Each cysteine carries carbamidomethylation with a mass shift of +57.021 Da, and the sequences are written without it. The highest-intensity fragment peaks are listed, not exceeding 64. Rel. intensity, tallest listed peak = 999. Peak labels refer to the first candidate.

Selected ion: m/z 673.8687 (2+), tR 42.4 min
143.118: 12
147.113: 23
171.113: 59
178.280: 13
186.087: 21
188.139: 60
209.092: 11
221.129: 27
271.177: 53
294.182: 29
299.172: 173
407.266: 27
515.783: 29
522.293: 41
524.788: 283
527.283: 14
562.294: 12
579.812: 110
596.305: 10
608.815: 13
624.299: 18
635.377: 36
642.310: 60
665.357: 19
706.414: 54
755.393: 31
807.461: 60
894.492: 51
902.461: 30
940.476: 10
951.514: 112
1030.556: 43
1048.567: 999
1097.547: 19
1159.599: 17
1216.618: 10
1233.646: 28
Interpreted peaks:
* 147.113 = y1+ +K
* 294.182 = y2+ +F
* 407.266 = y3+ +L
* 522.293 = y4+ +D
* 635.377 = y5+ +L
* 706.414 = y6+ +A
* 807.461 = y7+ +T
* 894.492 = y8+ +S
* 951.514 = y9+ +G
* 1048.567 = y10+ +P
* 524.788 = y10++
* 1233.646 = y12+ +GQ
* 171.113 = b2+ +LG
* 299.172 = b3+ +Q
* 940.476 = b10+
* 1030.556 = y10-H2O+
* 515.783 = y10-H2O++
* 1159.599 = y11-NH3+
* 579.812 = y11-H2O++
* 1216.618 = y12-NH3+
* 608.815 = y12-NH3++
* 624.299 = b7-NH3+
* 143.118 = a2+
* 271.177 = a3+
* 665.357 = prec-NH3++
* 186.087 = int(GQ)
* 527.283 = int(PGSTAL)
Potential peptides:
#1 LGQPGSTALDLFK - 99%
Modifications: none | Molecular formula: C61H99N15O19 | Calculated monoisotopic mass: 1345.7242 Da | Explained intensity: 90% | Backbone bonds with an ion: 12 of 12 | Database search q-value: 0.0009 | Observed mass: 1345.723 Da | Order not shown by the fragments: none

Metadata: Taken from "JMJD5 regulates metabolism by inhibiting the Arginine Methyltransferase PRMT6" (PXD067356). Species listed for the study: Homo sapiens and Mus musculus. Conditions of this sample: genotype: JMJD5 catalytically dead mutant. The protease here was trypsin. Measured on Orbitrap Fusion Lumos (HCD).